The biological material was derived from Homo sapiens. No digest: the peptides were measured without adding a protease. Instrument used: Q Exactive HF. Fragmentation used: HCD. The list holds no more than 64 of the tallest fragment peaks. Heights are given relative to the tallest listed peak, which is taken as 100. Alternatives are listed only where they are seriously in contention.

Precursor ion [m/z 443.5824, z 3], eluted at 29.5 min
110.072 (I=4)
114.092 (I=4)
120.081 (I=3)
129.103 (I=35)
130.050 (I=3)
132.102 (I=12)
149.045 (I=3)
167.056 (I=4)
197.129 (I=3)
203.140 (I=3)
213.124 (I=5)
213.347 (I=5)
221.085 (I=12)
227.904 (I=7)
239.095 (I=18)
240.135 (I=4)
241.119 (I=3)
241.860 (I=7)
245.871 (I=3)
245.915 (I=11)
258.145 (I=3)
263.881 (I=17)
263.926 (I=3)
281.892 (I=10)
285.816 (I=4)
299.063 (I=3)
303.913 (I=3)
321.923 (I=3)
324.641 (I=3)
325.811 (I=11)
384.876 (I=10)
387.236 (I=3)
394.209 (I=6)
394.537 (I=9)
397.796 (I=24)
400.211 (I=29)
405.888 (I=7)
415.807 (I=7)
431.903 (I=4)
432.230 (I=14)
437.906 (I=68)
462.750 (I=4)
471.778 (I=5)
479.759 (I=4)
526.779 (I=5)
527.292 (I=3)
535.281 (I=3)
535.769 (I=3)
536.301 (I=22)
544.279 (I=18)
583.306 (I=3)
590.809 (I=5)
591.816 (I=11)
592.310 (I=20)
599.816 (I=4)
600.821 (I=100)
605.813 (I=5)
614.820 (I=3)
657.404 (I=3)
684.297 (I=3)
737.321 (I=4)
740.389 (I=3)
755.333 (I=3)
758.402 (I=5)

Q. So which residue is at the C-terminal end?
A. Leucine or isoleucine, L/I.

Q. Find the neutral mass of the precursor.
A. First m/z − 1.00728, then × 3: 1327.725 Da.

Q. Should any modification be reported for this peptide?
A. No, there is none to report.

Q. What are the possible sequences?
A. KEEREIRQQL [very high]

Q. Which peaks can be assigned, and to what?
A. y1-H2O = 114.092, y1 = 132.102, b2-H2O = 240.135, b2-NH3 = 241.119, b2 = 258.145, precursor-NH3+++ = 437.906, b7-NH3++ = 462.750, y7++ = 471.778, b8-NH3++ = 526.779, y4-NH3 = 527.292, y8++ = 536.301, b9-NH3++ = 590.809, y9-H2O++ = 591.816, y9-NH3++ = 592.310, y9++ = 600.821, y5 = 657.404

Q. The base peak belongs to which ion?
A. m/z 600.821, ion y9++, the last 9 residues (EEREIRQQL), charge 2+.

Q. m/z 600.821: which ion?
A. You are looking at y9++ at m/z 600.821, which corresponds to the last 9 residues (EEREIRQQL), charge 2+.

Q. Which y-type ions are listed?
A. y1, y5, y7, y8 and y9.